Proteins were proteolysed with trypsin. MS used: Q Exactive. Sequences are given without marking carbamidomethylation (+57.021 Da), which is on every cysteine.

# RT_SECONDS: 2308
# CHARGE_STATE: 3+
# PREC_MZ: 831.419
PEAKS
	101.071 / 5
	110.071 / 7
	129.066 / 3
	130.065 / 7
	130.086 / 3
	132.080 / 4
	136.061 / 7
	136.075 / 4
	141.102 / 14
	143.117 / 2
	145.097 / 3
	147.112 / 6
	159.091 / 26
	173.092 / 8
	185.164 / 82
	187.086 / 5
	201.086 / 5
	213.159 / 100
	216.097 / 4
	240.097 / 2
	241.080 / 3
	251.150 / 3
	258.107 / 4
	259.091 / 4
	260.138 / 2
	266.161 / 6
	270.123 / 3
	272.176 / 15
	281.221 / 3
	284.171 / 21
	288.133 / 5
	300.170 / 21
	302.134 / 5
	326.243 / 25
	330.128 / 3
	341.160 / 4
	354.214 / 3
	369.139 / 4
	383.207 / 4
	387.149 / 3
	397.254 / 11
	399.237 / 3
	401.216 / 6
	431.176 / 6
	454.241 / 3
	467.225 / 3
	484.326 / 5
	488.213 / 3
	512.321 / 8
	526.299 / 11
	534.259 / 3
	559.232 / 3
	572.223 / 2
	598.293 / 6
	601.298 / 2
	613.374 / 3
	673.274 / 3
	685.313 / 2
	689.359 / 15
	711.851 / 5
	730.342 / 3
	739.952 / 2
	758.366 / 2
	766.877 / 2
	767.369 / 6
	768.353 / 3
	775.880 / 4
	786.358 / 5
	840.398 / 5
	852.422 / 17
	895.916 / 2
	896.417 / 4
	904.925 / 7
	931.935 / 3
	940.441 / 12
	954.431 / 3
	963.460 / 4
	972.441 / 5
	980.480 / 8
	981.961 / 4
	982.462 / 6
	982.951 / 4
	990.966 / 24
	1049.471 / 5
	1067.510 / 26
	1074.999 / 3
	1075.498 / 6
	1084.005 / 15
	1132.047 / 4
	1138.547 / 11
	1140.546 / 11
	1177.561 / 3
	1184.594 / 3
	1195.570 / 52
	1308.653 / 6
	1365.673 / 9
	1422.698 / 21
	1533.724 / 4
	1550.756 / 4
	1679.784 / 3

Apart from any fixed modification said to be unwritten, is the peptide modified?
No modification to report.

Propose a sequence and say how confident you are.
LVLWTAEEQGGIGASQYYELHK
Posterior probability: 99%

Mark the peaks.
213.159 b2, 185.164 a2, 1195.570 y10, 1067.510 y8, 159.091 Imm-W, 326.243 b3, 990.966 y18²⁺, 300.170 internal-LW, 1422.698 y13, 284.171 y2, 852.422 y6, 272.176 internal-LW-CO, 1084.005 y19²⁺, 689.359 y5, 940.441 y17²⁺, 397.254 y3, 526.299 y4, 1140.546 y20²⁺, 1138.547 y9, 1365.673 y12, 512.321 b4, 980.480 y7, 173.092 internal-TA, 904.925 y16²⁺, 110.071 Imm-H, 982.462 y18-H2O²⁺ 13C, 266.161 y2-H2O, 598.293 y10²⁺, 147.112 y1, 401.216 internal-LWT, 1308.653 y11, 767.369 y14-NH3²⁺, 431.176 internal-TAEE, 1075.498 y19-NH3²⁺, 302.134 internal-TAE, 711.851 y13²⁺, 288.133 internal-WT, 840.398 y15²⁺, 101.071 Imm-Q, 484.326 a4, 201.086 internal-AE, 896.417 y16-NH3²⁺, 383.207 internal-LWT-H2O, 216.097 internal-SQ, 1533.724 y14-NH3, 981.961 y18-H2O²⁺, 1550.756 y14, 775.880 y14²⁺, 136.075 Imm-Y, 258.107 internal-EQ, 369.139 internal-EEQ-H2O, 259.091 internal-EE, 963.460 y7-NH3, 1177.561 y10-H2O, 488.213 internal-WTAE, 534.259 y8²⁺, 251.150 internal-LH, 1679.784 y15, 1184.594 b11, 399.237 internal-VLW, 387.149 internal-EEQ, 613.374 b5, 330.128 internal-AEE, 241.080 internal-EE-H2O, 1074.999 y19-H2O²⁺, 145.097 internal-TA-CO, 270.123 internal-WT-H2O, 931.935 y17-NH3²⁺, 129.066 internal-GA, 130.086 y1-NH3, 766.877 y14-H2O²⁺, 240.097 internal-EQ-H2O, 260.138 internal-WT-CO, 895.916 y16-H2O²⁺

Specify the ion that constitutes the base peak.
The peak at m/z 213.159 is assigned to b2, which represents the first 2 residues (LV), charge 1+.

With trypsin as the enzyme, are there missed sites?
Count: 0.